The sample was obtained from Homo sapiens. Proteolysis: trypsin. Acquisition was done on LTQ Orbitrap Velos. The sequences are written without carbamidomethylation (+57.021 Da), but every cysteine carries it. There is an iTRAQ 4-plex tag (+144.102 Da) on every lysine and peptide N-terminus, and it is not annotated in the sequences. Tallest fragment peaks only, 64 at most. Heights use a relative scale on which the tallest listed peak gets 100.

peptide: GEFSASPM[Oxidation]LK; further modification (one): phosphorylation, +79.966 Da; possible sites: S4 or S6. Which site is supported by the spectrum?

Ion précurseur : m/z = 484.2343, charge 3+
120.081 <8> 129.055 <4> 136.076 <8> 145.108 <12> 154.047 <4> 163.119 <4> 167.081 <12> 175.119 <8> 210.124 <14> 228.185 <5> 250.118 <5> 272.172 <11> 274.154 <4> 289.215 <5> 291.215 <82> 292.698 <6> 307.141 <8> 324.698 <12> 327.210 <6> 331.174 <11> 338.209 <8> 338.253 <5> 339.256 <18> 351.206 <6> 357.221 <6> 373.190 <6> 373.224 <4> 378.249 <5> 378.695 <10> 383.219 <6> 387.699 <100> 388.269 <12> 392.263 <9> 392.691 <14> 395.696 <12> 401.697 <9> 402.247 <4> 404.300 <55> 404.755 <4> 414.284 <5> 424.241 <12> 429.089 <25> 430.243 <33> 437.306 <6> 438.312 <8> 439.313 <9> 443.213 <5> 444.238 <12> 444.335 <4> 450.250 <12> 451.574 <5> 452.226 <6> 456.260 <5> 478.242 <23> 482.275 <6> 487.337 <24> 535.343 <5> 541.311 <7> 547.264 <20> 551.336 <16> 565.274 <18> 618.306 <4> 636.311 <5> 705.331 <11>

The position is S6, as in GEFSAS[Phospho]PM[Oxidation]LK. Ion evidence (b4 at 565.274 and b5 at 636.311) fits S6, not S4.

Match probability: 99%
Peaks accounted for: 120.081 is imm F, 145.108 is tag ion, 291.215 is y1, 292.698 is y4-CH4SO^2+, 324.698 is y4^2+, 331.174 is b2, 404.300 is y2, 450.250 is a3, 451.574 is precursor-H3PO4^3+, 478.242 is b3, 487.337 is y3-CH4SO, 547.264 is b4-H2O, 551.336 is y3, 565.274 is b4, 618.306 is b5-H2O, 636.311 is b5, 705.331 is b6-H3PO4